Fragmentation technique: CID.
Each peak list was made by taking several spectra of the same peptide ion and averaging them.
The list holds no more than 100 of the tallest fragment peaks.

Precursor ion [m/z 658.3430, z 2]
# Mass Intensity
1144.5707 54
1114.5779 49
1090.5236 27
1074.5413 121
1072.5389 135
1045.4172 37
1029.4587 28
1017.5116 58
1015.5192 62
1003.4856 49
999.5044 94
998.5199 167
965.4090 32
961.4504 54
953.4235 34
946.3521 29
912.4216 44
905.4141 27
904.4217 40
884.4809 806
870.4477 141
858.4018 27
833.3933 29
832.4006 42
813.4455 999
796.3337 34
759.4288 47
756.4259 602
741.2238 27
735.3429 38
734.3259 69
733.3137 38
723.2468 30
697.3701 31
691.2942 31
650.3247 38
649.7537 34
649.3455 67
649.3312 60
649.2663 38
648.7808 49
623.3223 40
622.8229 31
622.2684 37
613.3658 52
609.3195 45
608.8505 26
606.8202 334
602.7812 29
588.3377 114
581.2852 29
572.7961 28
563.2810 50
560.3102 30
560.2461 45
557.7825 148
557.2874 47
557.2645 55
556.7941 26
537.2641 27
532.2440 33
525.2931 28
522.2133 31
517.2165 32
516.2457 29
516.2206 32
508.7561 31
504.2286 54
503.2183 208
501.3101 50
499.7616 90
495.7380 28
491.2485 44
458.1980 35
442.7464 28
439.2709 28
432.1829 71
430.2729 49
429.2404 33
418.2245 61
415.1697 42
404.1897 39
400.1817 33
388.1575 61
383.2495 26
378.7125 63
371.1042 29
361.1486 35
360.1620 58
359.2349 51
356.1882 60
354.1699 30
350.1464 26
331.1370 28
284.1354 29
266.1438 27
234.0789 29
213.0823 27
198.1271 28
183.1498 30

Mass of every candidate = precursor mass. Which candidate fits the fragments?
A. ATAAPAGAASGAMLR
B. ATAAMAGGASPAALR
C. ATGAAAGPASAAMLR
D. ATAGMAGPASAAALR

Best fit: D
Totals of matched b and y ions: 2 for A, 5 for B, 2 for C and 15 for D.

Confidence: almost certain
Peak assignments: 359.2349 = y3, 430.2729 = y4, 501.3101 = y5, 588.3377 = y6, 756.4259 = y8, 378.7125 = y8++, 813.4455 = y9, 884.4809 = y10, 442.7464 = y10++, 1015.5192 = y11, 1072.5389 = y12, 622.8229 = y14++, 432.1829 = b5, 503.2183 = b6, 560.2461 = b7, 998.5199 = y11-NH3, 499.7616 = y11-NH3++, 563.2810 = y13-H2O++, 404.1897 = a5, 532.2440 = a7, 649.3312 = prec-H2O++, 331.1370 = AGMA internal, 361.1486 = TAGM internal, 504.2286 = b6 13C, 623.3223 = y14++ 13C